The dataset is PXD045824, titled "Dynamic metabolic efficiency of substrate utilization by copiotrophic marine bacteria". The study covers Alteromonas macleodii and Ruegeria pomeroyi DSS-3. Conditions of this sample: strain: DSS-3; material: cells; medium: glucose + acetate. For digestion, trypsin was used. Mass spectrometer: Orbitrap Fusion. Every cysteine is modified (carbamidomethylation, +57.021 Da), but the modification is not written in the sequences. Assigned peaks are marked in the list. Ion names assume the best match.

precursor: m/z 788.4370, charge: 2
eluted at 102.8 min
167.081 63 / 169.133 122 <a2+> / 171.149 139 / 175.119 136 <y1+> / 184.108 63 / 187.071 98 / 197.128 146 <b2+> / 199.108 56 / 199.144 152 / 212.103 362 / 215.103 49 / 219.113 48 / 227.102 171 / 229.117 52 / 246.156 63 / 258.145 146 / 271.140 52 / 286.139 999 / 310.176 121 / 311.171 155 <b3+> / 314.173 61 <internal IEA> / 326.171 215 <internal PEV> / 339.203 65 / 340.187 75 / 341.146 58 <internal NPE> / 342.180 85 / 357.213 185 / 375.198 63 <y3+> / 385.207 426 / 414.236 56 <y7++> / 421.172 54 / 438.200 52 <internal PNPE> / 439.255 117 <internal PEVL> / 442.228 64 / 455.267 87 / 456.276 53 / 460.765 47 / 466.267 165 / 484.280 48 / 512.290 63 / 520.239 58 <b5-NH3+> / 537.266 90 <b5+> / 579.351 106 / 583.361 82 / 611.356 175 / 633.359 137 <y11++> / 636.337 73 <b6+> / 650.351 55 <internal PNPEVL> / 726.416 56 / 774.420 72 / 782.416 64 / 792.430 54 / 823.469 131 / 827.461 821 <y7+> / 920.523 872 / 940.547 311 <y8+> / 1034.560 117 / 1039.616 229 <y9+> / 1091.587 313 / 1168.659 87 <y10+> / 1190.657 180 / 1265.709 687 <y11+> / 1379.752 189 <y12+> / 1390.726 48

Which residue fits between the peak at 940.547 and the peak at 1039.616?
The spacing comes out at 99.069. That corresponds to valine (V), residue mass 99.068.

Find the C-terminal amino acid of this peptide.
R, that is, arginine.

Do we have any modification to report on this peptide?
Negative.

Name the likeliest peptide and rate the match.
VPNPEVLPLIEAER (confidence 99%)
Likely interfering peptide: ADVVVGNPPFLGVYK/2 at m/z 787.93, with b2+ at 187.071, b3+ at 286.139, y2+ at 310.176, b4+ at 385.207, y4+ at 466.267, b5+ at 484.280, y5+ at 579.351, y6+ at 726.416, y7+ at 823.469, y8+ at 920.523, y9+ at 1034.560, y10+ at 1091.587, y11+ at 1190.657